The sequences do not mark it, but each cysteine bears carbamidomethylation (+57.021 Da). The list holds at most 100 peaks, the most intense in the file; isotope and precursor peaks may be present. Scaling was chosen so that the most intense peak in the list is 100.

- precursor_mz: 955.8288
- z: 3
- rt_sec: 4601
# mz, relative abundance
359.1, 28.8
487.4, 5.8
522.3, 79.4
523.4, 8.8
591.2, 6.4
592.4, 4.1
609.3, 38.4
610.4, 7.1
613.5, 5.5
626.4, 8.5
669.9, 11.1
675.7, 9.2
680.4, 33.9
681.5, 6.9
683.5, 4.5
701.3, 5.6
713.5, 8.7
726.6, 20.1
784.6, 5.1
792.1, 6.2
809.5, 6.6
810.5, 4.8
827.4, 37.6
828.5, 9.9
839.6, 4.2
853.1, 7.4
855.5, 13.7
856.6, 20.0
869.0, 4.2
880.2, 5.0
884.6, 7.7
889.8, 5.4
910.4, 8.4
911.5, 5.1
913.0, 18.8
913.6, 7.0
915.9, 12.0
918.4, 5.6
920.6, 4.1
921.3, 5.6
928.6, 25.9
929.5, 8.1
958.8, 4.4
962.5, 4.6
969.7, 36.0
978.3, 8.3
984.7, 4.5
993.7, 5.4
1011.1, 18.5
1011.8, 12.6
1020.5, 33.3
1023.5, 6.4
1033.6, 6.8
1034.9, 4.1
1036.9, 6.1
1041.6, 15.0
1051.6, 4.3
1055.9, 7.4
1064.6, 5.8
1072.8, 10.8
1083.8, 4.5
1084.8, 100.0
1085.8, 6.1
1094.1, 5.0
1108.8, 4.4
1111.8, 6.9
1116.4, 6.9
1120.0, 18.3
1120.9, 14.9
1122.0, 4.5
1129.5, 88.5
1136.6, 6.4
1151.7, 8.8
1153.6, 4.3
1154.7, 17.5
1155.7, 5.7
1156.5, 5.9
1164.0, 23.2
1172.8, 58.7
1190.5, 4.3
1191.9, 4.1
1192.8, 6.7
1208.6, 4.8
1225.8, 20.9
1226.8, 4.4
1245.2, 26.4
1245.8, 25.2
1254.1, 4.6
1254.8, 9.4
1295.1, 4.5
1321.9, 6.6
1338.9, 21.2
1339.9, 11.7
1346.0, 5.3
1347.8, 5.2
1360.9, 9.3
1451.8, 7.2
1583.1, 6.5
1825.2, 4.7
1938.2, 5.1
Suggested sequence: GPPSSTVTQEGLAILMEIITFASYPSR
ID confidence: secure, 99%
Modified residues: none
Chemical formula: C128H205N31O41S
Calculated mass: 2864.4630 Da
Matched intensity: 69%
Bond coverage: 13 of 26
Peaks accounted for: 1084.8 [b21-H2O++]; 1129.5 [b22++]; 522.3 [y4+]; 1172.8 [b23++]; 609.3 [y5+]; 827.4 [y7+]; 969.7 [b19++]; 680.4 [y6+]; 1020.5 [b20++]; 359.1 [y3+]; 1245.2 [b24-H2O++]; 928.6 [y8+]; 1164.0 [b23-H2O++]; 1338.9 [b14+]; 1225.8 [b13+]; 726.6 [b15++]; 856.6 [y15++ or b17++]; 913.0 [y16++ or b18++]; 1011.1 [b20-H2O++]; 1154.7 [y10+ or b12+]; 1041.6 [y9+ or b11+]; 855.5 [b9+]; 1339.9 [b14+ 13C]; 669.9 [b14++]; 828.5 [y7+ 13C]; 523.4 [y4+ 13C]; 626.4 [b7+]; 910.4 [y8-H2O+]; 929.5 [y8+ 13C]; 1451.8 [b15+]; 610.4 [y5+ 13C]; 681.5 [y6+ 13C]; 809.5 [y7-H2O+]; 1583.1 [b16+]; 792.1 [b16++]; 613.5 [b13++]; 1938.2 [b19+]; 984.7 [b10+]; 1226.8 [b13+ 13C]

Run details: For digestion, trypsin was used. Fragments were measured at unit resolution, so match them within 0.5 m/z.